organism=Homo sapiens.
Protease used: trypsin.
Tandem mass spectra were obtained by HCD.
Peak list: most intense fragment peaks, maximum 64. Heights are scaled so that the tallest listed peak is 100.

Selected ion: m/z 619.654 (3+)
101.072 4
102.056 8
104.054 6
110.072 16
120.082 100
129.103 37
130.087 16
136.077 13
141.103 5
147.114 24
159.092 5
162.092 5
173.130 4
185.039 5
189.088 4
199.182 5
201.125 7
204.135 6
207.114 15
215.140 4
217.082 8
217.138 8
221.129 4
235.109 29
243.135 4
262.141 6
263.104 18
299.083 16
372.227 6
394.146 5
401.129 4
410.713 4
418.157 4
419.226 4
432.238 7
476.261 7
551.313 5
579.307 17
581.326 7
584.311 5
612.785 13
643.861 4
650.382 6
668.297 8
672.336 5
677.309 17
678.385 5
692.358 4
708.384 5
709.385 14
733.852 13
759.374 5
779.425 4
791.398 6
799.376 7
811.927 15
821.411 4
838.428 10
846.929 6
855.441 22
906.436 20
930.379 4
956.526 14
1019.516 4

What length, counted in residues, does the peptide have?
15 residues long.

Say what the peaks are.
147.114 [y1] | 581.326 [y4] | 709.385 [y5] | 838.428 [y6] | 476.261 [y7(2+)] | 811.927 [y13(2+)] | 855.441 [y14(2+)] | 235.109 [b2] | 906.436 [b8] | 1019.516 [b9] | 129.103 [y1-H2O] | 130.087 [y1-NH3] | 692.358 [y5-NH3] | 410.713 [y6-H2O(2+)] | 846.929 [y14-NH3(2+)] | 207.114 [a2] | 173.130 [SL-CO internal] | 201.125 [SL internal] | 215.140 [IE-CO internal] | 243.135 [IE internal] | 101.072 [imm Q] | 102.056 [imm E] | 104.054 [imm M] | 120.082 [imm F]

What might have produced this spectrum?
FSSLRAEDIEQMRFK
Match confidence: confident, 99%
Other possibilities: none in contention

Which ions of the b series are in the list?
b2, b8 and b9.

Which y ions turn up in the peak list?
y1, y4, y5, y6, y7, y13 and y14.

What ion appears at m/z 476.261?
The peak at m/z 476.261 belongs to y7(2+), i.e. the last 7 residues (IEQMRFK), charge 2+.